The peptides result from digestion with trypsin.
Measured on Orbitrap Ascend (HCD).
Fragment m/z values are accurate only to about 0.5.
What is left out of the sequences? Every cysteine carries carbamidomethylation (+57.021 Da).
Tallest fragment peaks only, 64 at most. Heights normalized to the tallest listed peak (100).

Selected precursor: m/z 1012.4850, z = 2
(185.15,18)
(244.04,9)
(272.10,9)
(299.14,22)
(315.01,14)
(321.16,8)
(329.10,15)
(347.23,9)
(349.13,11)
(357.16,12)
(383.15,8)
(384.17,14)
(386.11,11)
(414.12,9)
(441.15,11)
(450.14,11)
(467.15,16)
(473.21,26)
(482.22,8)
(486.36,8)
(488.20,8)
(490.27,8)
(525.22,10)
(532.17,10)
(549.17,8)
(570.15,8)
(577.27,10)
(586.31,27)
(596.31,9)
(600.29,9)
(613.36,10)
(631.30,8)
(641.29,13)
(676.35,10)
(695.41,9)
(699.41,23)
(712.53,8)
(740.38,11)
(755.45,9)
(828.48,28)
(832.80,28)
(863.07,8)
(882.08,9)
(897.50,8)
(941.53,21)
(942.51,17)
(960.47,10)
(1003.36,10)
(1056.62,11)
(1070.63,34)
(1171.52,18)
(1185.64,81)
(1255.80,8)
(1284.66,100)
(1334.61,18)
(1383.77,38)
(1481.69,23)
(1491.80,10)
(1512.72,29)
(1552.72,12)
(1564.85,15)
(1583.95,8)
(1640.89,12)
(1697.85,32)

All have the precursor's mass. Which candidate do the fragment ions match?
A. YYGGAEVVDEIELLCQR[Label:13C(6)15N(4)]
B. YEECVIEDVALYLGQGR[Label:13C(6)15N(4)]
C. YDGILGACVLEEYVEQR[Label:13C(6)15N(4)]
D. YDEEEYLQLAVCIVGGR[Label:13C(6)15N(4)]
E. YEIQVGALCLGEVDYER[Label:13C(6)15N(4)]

Answer: A

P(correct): 0.99
Fragment matches: 185.15 [y1]; 299.14 [a2]; 384.17 [b3]; 441.15 [b4]; 473.21 [y3]; 586.31 [y4]; 613.36 [a6]; 641.29 [b6]; 699.41 [y5]; 740.38 [b7]; 828.48 [y6]; 941.53 [y7]; 1003.36 [precursor-H2O++]; 1070.63 [y8]; 1185.64 [y9]; 1284.66 [y10]; 1383.77 [y11]; 1512.72 [y12]; 1583.95 [y13]; 1640.89 [y14]; 1697.85 [y15]